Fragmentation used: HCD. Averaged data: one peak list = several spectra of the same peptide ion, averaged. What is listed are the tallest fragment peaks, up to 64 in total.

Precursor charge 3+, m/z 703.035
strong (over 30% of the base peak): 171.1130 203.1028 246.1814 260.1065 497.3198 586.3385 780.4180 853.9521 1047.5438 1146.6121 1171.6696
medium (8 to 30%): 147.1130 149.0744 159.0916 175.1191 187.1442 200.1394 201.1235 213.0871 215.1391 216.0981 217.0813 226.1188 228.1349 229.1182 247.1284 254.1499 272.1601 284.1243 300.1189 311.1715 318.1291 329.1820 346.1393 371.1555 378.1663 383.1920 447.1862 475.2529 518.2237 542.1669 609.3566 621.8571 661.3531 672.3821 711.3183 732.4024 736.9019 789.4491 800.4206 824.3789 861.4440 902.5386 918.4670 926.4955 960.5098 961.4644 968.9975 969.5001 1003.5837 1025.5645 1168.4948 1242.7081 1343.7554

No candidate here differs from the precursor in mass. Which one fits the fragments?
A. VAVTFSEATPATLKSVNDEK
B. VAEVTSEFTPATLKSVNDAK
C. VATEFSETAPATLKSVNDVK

C
b and y ions matched to peaks: 3 for A, 3 for B and 20 for C.

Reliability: 0.99
Identified fragments: y1 147.1130, b2 171.1130, int TL-CO 187.1442, int TL 215.1391, int SE 217.0813, y2 246.1814, b3-H2O 254.1499, b3 272.1601, int SET-H2O 300.1189, int SET 318.1291, int TEF 378.1663, b4-H2O 383.1920, y4 475.2529, y11^2+ 586.3385, y12^2+ 621.8571, y6 661.3531, y13^2+ 672.3821, y14^2+ 736.9019, y15^2+ 780.4180, y7 789.4491, y16^2+ 853.9521, y8 902.5386, y17^2+ 918.4670, y18^2+ 968.9975, y18^2+ iso1 969.5001, y9 1003.5837, y11 1171.6696, y12 1242.7081, y13 1343.7554